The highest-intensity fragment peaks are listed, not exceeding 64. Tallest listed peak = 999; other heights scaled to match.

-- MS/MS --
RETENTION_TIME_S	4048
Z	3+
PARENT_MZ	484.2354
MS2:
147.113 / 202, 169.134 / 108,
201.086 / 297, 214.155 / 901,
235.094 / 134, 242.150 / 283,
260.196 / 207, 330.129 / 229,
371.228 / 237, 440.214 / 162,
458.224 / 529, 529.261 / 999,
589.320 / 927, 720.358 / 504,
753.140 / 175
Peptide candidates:
- (+57.02)-AITDAAMMAEELK | 0.75
Precursor neutral mass: 1449.684 Da
Fragment matches:
529.26 → b5
589.32 → y5
214.16 → a2
458.22 → b4
720.36 → y6
201.09 → int AE
242.15 → b2
371.23 → y3-H2O
330.13 → int AEE
260.20 → y2
147.11 → y1
440.21 → b4-H2O

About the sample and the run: The sample derives from Mus musculus. Sample details: material: soleus muscle fiber sarcoplasm, laser-microdissected; extract: tryptic digest. The peptides result from digestion with trypsin. The measurements were made on Q Exactive.